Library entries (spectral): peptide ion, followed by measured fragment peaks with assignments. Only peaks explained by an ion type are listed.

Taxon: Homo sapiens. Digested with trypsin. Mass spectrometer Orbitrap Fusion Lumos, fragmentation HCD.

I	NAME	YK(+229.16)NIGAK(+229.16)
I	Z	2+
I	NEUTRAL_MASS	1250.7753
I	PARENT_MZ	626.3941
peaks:
    (136.076,3) immonium Y
    (230.170,100) intact tag
    (376.276,43) y1
    (447.315,18) y2
    (504.334,71) y3
    (521.330,25) b2
    (544.865,27) y6²⁺
    (607.375,9) a3
    (617.414,30) y4
    (617.880,12) precursor-NH3²⁺
    (635.372,39) b3
    (714.435,7) y5-NH3
    (720.460,26) a4
    (731.462,51) y5
    (748.456,26) b4
    (805.476,22) b5
    (848.523,16) a6
    (876.515,22) b6
//
Probability: 99%

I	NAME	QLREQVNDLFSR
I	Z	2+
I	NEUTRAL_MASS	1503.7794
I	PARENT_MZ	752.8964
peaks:
    (112.086,6) immonium R-NH3
    (120.080,17) immonium F
    (158.092,9) y1-NH3
    (175.119,29) y1
    (214.155,15) a2
    (224.139,6) b2-H2O
    (225.122,6) b2-NH3
    (230.077,5) internal ND
    (235.108,2) internal FS
    (242.149,2) b2
    (245.124,16) y2-NH3
    (261.161,2) internal LF
    (262.151,11) y2
    (329.147,3) internal VND
    (343.162,3) internal NDL
    (381.226,4) b3-NH3
    (392.193,9) y3-NH3
    (398.251,8) b3
    (409.219,12) y3
    (483.244,18) b8-H2O²⁺
    (492.252,14) b8²⁺
    (499.300,5) a4
    (504.291,4) y4-H2O
    (510.267,5) b4-NH3
    (522.303,76) y4
    (527.293,6) b4
    (620.303,4) y5-NH3
    (623.811,6) y10-NH3²⁺
    (627.353,3) a5
    (632.326,7) y10²⁺
    (637.327,8) y5
    (655.352,5) b5
    (688.867,4) y11²⁺
    (734.346,5) y6-NH3
    (737.390,5) b6-NH3
    (743.892,61) precursor-H2O²⁺
    (744.384,40) precursor-NH3²⁺
    (850.443,18) y7
    (868.459,4) b7
    (960.484,3) y8-H2O
    (961.468,7) y8-NH3
    (965.480,13) b8-H2O
    (966.466,15) b8-NH3
    (978.500,16) y8
    (983.489,100) b8
    (1089.527,6) y9-H2O
    (1096.572,18) b9
    (1107.539,29) y9
    (1215.642,8) a10
    (1226.615,2) b10-NH3
    (1243.631,8) b10
    (1246.615,12) y10-NH3
    (1330.675,6) b11
    (1359.708,3) y11-NH3
//
Probability: 99%